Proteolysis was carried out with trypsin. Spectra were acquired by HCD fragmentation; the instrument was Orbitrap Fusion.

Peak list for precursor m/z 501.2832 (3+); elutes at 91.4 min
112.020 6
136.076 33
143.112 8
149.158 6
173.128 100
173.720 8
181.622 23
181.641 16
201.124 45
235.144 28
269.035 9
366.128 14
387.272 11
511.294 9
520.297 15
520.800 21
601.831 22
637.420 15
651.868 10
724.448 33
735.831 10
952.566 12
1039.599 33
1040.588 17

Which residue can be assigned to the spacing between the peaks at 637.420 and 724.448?
They sit 87.028 apart, and that matches serine (S) (residue mass 87.032).

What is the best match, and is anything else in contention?
SLVYSDISHIVLR, 99%

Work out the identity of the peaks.
| m/z | ion |
|---|---|
| 387.272 | y3+ |
| 637.420 | y5+ |
| 724.448 | y6+ |
| 952.566 | y8+ |
| 1039.599 | y9+ |
| 520.297 | y9++ |
| 601.831 | y10++ |
| 201.124 | b2+ |
| 511.294 | y9-H2O++ |
| 173.128 | a2+ |
| 366.128 | internal YSD |
| 136.076 | immonium Y |

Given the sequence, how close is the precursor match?
From the calculated m/z, 501.2840, an error of -1.5 ppm follows.

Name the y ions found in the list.
y3, y5, y6, y8, y9 and y10.

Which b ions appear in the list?
b2.

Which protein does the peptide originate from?
Vacuolar membrane protease (At5g20655, Q0WVZ7), residues 153 to 165; the same sequence is also encoded elsewhere (other genes: 2).